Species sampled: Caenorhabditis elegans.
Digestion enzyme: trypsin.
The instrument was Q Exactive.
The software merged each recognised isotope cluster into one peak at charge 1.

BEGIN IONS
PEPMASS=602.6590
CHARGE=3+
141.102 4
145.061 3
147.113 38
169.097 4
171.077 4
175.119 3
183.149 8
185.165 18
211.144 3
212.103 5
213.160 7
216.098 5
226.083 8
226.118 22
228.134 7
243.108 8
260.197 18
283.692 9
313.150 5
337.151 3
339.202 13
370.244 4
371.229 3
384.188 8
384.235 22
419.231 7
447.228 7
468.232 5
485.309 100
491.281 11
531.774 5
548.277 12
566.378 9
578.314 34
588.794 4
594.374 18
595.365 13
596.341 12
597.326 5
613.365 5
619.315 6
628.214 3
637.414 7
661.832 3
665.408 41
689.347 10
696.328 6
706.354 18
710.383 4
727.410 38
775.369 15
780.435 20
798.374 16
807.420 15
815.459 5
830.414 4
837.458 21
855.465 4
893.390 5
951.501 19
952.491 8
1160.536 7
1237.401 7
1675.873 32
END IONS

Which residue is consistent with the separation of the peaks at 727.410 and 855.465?
A difference of 128.055 is observed; it matches glutamine (Q), residue mass 128.059.

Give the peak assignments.
147.11 y1 +K
260.20 y2 +I
485.31 y4 +PQ
613.37 y5 +Q
727.41 y6 +N
855.47 y7 +Q
228.13 b2 +IN
384.24 b3 +R
594.37 b5 +PI
665.41 b6 +A
780.44 b7 +N(deam)
837.46 b8 +G
419.23 b8 2+
951.50 b9 +N
370.24 y3-H2O
371.23 y3-NH3
596.34 y5-NH3
710.38 y6-NH3
952.49 y8-NH3
531.77 b10-NH3 2+
588.79 b11-NH3 2+
566.38 a5
637.41 a6
183.15 internal PI-CO
211.14 internal PI
226.12 internal QP
243.11 internal NQ
339.20 internal PQI

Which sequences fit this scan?
INRPIAN(deam)GNQNQPQIK [very strong, 99%]

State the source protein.
RRM domain-containing protein (rbm-25, H2L2D0), residues 534 to 549.

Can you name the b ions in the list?
b2, b3, b5, b6, b7, b8 and b9.

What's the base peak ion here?
m/z 485.309: y4, the last 4 residues (PQIK), charge 1+.

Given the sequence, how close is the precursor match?
Referenced to the computed m/z of 602.6587, the error is +0.4 ppm.